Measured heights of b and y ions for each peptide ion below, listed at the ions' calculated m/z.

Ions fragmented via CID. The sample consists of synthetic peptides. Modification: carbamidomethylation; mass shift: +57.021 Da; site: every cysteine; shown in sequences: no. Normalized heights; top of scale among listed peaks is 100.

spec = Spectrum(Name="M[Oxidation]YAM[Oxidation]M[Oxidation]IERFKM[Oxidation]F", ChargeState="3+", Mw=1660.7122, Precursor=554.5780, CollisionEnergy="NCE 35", mz=[311.106, 313.122, 382.143, 437.218, 493.760, 567.278, 640.795, 675.306, 676.214, 757.846], int=[9, 3, 6, 3, 6, 6, 20, 6, 100, 14], ion=["b2", "y2", "b3", "y6++", "y7++", "y8++", "y9++", "b10++", "b5", "y11++"])

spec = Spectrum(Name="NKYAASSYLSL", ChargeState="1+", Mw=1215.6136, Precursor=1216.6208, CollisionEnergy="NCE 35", mz=[406.208, 477.246, 548.283, 582.313, 635.315, 669.345, 722.347, 740.383, 811.420, 885.410, 974.483, 998.494, 1085.526, 1102.578], int=[5, 14, 33, 10, 24, 10, 38, 14, 5, 71, 14, 100, 48, 52], ion=["b3", "b4", "b5", "y5", "b6", "y6", "b7", "y7", "y8", "b8", "y9", "b9", "b10", "y10"])

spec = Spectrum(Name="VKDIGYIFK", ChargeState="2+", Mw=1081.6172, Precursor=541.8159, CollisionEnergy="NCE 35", mz=[228.171, 294.181, 343.198, 395.229, 407.265, 428.234, 456.282, 492.282, 513.303, 570.329, 627.350, 676.366, 740.434, 789.451, 855.461, 936.519, 983.556], int=[13, 5, 7, 1, 4, 1, 5, 28, 5, 3, 18, 3, 17, 5, 100, 6, 2], ion=["b2", "y2", "b3", "b7++", "y3", "y7++", "b4", "y8++", "b5", "y4", "y5", "b6", "y6", "b7", "y7", "b8", "y8"])

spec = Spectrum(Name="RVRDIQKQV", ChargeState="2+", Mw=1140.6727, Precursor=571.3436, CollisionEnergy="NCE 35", mz=[246.145, 256.177, 264.156, 320.698, 374.240, 384.727, 412.278, 448.775, 493.293, 502.298, 512.804, 527.305, 615.382, 640.389, 730.409, 768.448, 886.510, 896.542, 985.579], int=[6, 2, 5, 1, 32, 6, 20, 69, 6, 5, 20, 100, 85, 8, 9, 6, 2, 2, 6], ion=["y2", "b2", "b4++", "b5++", "y3", "b6++", "b3", "b7++", "y8++", "y4", "b8++", "b4", "y5", "b5", "y6", "b6", "y7", "b7", "y8"])

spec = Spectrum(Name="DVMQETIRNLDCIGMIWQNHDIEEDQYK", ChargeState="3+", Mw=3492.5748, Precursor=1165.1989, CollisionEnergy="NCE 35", mz=[346.143, 438.235, 462.719, 474.202, 487.242, 520.233, 544.264, 553.262, 588.762, 600.806, 603.244, 645.784, 658.319, 682.304, 704.292, 709.813, 738.334, 794.877, 802.852, 811.347, 817.376, 823.387, 859.394, 888.908, 924.431, 924.915, 945.450, 953.425, 973.477, 1009.967, 1038.489, 1039.458, 1087.520, 1089.983, 1102.518, 1147.496, 1176.517, 1200.604, 1204.038, 1228.069, 1261.060, 1285.583, 1290.560, 1315.631, 1339.110, 1342.125, 1395.652, 1406.646, 1418.618, 1446.176, 1471.167, 1475.662, 1510.698, 1528.681, 1574.727, 1588.746, 1592.710, 1604.698, 1640.247, 1645.767, 1674.242, 1717.782, 1776.808, 1848.822, 1889.892, 1905.844], int=[2, 11, 2, 5, 3, 3, 4, 14, 10, 5, 9, 5, 6, 15, 8, 5, 8, 21, 20, 32, 6, 32, 27, 9, 39, 21, 15, 25, 17, 10, 24, 55, 17, 53, 15, 63, 11, 22, 14, 29, 11, 54, 40, 100, 17, 49, 2, 33, 16, 8, 46, 16, 9, 82, 5, 41, 43, 43, 1, 14, 4, 12, 20, 3, 27, 8], ion=["b3", "y3", "y7++", "b4", "b8++", "y8++", "b9++", "y4", "y9++", "b10++", "b5", "y10++", "b11++", "y5", "b6", "y11++", "b12++", "b13++", "y12++", "y6", "b7", "b14++", "y13++", "b15++", "y7", "y14++", "b16++", "y15++", "b8", "y16++", "b17++", "y8", "b9", "y17++", "b18++", "y18++", "y9", "b10", "y19++", "b20++", "y20++", "b21++", "y10", "b11", "y21++", "b22++", "y22++", "b23++", "y11", "y23++", "b24++", "b12", "y24++", "b25++", "y25++", "b13", "b26++", "y12", "y26++", "b14", "b27++", "y13", "b15", "y14", "b16", "y15"])

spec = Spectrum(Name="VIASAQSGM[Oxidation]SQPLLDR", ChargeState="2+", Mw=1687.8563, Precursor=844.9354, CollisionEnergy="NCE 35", mz=[290.146, 371.229, 403.230, 442.266, 516.314, 570.325, 613.367, 624.306, 657.357, 659.825, 703.341, 714.378, 738.859, 741.425, 828.457, 861.413, 948.445, 975.493, 1032.514, 1076.504, 1119.546, 1247.605, 1286.641, 1318.642, 1399.725, 1405.674, 1476.711, 1514.752], int=[8, 1, 9, 3, 2, 5, 100, 3, 4, 3, 6, 1, 20, 9, 16, 3, 4, 6, 21, 41, 30, 13, 7, 5, 10, 3, 3, 3], ion=["y2", "b4", "y3", "b5", "y4", "b6", "y5", "y11++", "b7", "y12++", "y13++", "b8", "y14++", "y6", "y7", "b9", "b10", "y8", "y9", "b11", "y10", "y11", "b13", "y12", "b14", "y13", "y14", "b15"])